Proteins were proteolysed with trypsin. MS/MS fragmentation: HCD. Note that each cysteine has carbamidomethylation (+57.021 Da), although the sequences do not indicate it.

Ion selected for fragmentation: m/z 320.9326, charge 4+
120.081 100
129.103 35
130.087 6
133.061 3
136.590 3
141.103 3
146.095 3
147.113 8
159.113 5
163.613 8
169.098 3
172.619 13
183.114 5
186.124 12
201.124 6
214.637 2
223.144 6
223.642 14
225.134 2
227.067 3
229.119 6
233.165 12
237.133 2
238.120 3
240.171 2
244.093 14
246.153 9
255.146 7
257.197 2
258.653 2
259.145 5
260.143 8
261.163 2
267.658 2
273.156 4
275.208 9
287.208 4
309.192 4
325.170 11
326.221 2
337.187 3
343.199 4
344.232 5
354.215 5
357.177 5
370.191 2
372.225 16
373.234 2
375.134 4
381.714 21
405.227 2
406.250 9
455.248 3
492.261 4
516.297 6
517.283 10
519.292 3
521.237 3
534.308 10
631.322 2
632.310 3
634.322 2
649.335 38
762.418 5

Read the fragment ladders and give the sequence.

Neutral precursor mass: 1279.701 Da, from m/z 320.9326 at charge 4+.

Here is the y series, read from the C-terminus and starting from water plus a proton (19.018):
y1 147.113: +128.095 = K
y2 275.208: +128.095 = K
y3 406.250: +131.042 = M
y4 534.308: +128.058 = Q
y5 649.335: +115.027 = D
y6 762.418: +113.083 = L/I
The whole peptide (MH+) lies 518.29 above the last y ion, matching a gap, not read here

For the b series, read from the N-terminus and start from a proton (1.007):
b2 186.124: +185.117 = a gap consistent with G + K
b3 273.156: +87.032 = S
b4 372.225: +99.069 = V
b5 519.292: +147.067 = F

What the steps support is <gap 185.117>SVFLDQMKK; they leave the rest open. Leu and Ile weigh the same, so both are written L.

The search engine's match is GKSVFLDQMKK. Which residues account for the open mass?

185.117: GK, 185.116 by calculation
Calculated mass 1279.696 Da; observed 1279.701 Da.

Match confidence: high, 99%
Fragment annotation: 120.081 Imm-F, 129.103 y1-H2O, 130.087 y1-NH3, 147.113 y1, 169.098 b2-NH3, 186.124 b2, 201.124 int. LD-CO, 229.119 int. LD, 244.093 int. DQ, 255.146 b3-H2O, 257.197 y2-H2O, 259.145 y4-NH3 2+, 260.143 int. MK, 267.658 y4 2+, 273.156 b3, 275.208 y2, 325.170 y5 2+, 344.232 a4, 354.215 b4-H2O, 357.177 int. LDQ, 372.225 b4, 375.134 int. DQM, 381.714 y6 2+, 406.250 y3, 455.248 y7 2+, 516.297 y4-H2O, 517.283 y4-NH3, 519.292 b5, 534.308 y4, 631.322 y5-H2O, 632.310 y5-NH3, 649.335 y5, 762.418 y6